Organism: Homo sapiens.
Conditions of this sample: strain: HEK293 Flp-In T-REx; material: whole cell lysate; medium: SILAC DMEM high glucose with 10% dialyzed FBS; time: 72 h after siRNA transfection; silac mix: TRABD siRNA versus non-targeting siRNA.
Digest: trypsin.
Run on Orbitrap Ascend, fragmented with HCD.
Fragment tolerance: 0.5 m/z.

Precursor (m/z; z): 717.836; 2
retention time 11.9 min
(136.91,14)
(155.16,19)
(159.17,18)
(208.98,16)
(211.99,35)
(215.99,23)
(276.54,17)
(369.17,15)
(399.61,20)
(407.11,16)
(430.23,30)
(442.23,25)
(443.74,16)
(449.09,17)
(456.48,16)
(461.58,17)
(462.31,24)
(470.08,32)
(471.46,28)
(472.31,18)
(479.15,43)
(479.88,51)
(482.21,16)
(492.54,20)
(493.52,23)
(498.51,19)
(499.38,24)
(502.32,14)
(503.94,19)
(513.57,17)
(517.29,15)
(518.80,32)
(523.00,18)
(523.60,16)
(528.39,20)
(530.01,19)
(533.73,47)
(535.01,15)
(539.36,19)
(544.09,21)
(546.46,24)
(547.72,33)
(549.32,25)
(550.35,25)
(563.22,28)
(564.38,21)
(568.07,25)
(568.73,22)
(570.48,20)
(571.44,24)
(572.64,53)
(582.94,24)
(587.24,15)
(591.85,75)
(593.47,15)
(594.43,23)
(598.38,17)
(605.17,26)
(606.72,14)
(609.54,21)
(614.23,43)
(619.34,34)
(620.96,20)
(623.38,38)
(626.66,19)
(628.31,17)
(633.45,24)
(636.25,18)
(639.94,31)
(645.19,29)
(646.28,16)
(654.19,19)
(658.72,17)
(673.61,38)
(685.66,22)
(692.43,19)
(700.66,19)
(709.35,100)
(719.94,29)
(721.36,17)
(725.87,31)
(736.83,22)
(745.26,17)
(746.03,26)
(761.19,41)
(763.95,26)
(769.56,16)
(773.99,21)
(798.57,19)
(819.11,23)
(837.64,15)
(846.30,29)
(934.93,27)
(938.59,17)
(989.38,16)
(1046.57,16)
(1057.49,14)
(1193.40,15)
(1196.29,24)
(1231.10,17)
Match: unknown
Observed mass: 1433.657 Da